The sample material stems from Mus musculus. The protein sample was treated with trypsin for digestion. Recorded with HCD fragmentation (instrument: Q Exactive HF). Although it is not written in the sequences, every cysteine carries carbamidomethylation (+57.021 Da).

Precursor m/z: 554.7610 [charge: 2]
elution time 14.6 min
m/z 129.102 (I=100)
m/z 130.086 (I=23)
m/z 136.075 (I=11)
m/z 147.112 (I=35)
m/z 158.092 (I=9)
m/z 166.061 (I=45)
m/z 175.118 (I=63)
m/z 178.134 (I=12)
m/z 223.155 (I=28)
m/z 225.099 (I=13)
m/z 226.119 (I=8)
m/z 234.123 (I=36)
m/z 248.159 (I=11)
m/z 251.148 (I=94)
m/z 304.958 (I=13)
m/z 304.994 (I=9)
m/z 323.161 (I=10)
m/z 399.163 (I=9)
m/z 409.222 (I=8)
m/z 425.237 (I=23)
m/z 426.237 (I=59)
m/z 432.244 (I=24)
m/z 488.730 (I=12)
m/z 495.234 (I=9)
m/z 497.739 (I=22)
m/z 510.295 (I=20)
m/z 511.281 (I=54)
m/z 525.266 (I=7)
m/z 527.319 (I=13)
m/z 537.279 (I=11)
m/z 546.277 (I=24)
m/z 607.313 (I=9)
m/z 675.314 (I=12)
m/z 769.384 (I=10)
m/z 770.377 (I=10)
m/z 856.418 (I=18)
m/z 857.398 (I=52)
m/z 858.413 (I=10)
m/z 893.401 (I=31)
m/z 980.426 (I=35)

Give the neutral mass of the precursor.
It is 1107.507 Da, since (m/z − 1.00728) × 2 gives that value.

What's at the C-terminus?
Arginine, i.e. R.

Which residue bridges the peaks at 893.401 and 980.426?
The interval measures 87.025 and matches serine (S), residue mass 87.032.

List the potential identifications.
KSSMEHFSR, probability 99%

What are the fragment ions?
175.118 [y1]; 409.222 [y3]; 546.277 [y4]; 675.314 [y5]; 893.401 [y7]; 980.426 [y8]; 158.092 [y1-NH3]